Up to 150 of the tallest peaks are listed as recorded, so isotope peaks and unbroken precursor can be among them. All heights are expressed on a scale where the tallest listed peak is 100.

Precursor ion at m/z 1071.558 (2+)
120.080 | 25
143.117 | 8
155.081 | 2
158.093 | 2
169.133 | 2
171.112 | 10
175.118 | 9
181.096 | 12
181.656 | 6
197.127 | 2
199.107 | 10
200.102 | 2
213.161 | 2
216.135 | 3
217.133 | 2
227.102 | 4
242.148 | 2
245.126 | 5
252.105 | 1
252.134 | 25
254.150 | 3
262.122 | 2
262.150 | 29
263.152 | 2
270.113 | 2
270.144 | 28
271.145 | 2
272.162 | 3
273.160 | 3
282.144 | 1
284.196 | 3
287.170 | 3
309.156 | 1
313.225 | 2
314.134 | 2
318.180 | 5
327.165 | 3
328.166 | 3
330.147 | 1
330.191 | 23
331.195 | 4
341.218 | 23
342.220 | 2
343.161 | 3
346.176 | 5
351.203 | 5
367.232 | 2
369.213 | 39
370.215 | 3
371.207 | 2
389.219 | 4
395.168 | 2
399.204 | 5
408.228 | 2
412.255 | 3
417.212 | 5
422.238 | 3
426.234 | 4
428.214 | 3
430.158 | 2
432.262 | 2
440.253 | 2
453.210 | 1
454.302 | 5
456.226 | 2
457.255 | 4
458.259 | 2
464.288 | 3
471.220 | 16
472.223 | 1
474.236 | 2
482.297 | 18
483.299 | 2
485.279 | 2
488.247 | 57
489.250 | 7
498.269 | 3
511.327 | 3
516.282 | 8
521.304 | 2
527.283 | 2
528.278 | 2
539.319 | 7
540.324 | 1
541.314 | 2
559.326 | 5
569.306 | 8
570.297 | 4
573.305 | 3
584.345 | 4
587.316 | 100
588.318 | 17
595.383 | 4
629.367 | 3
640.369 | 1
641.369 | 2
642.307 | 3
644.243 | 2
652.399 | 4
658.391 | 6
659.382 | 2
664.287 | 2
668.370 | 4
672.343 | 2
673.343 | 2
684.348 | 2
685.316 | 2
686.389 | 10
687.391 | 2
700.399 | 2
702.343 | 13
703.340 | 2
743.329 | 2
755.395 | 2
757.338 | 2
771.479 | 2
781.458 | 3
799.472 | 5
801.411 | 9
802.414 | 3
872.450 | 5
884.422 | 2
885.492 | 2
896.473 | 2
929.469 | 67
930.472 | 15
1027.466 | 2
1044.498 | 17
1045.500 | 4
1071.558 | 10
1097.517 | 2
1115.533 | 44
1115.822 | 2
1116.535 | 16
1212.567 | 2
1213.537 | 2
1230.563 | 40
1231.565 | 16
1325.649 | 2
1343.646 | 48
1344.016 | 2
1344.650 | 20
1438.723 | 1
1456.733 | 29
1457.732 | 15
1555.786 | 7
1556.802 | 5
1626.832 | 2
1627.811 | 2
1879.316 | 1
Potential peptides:
- GIFPTAVIIDADGAVDVPESR - 99%
PTMs: none; Calculated mass: 2141.1004 Da; Matched intensity: 80%; Bonds covered: 17 of 20; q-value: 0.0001; From protein: Proteasome subunit beta (prcB, P9WHT9); Species: Mycobacterium tuberculosis; Measured neutral mass: 2141.101 Da
Peak labels: b6 at 587.32 | y9 at 929.47 | y4 at 488.25 | y13 at 1343.65 | y11 at 1115.53 | y12 at 1230.56 | int. PTAV at 369.21 | y2 at 262.15 | y14 at 1456.73 | int. PTA at 270.14 | int. PTA-H2O at 252.13 | Imm-F at 120.08 | y13 M+1 at 1344.65 | int. PTAVI at 482.30 | y10 at 1044.50 | b6 M+1 at 588.32 | y11 M+1 at 1116.54 | y12 M+1 at 1231.57 | y4-NH3 at 471.22 | y9 M+1 at 930.47 | y14 M+1 at 1457.73 | y6 at 702.34 | int. PT-H2O at 181.10 | precursor++ at 1071.56 | b2 at 171.11 | b7 at 686.39 | int. PT at 199.11 | y7 at 801.41 | y1 at 175.12 | a2 at 143.12 | b6-H2O at 569.31 | b5 at 516.28 | b16 at 1555.79 | y4 M+1 at 489.25 | a7 at 658.39 | y2-NH3 at 245.13 | a6 at 559.33 | int. FPTA at 417.21 | b16 M+1 at 1556.80 | y8 at 872.45 | int. FPT at 346.18 | b3 at 318.18 | b8 at 799.47 | y10 M+1 at 1045.50 | int. PTAVII at 595.38 | b7-H2O at 668.37 | int. PE at 227.10 | b5-H2O at 498.27 | b8-H2O at 781.46 | y7 M+1 at 802.41 | int. PTAV M+1 at 370.22 | int. AVI at 284.20 | int. DGAV at 343.16 | int. FPT-H2O at 328.17 | int. TAV at 272.16 | int. TAV-H2O at 254.15 | y6 M+1 at 703.34 | y2 M+1 at 263.15 | int. PTA M+1 at 271.15 | a8 at 771.48 | y11-H2O at 1097.52 | int. PES at 314.13 | int. PTAVI M+1 at 483.30 | y12-NH3 at 1213.54 | b7 M+1 at 687.39 | int. VP at 197.13 | y10-NH3 at 1027.47 | y6-NH3 at 685.32 | y16 at 1626.83 | y13-H2O at 1325.65 | y1-NH3 at 158.09 | int. VP-CO at 169.13 | int. VI at 213.16 | y4-NH3 M+1 at 472.22 | y14-H2O at 1438.72

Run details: Sample origin: Mycobacterium tuberculosis H37Rv. Proteins were cut into peptides with trypsin. Acquisition instrument: Orbitrap Eclipse.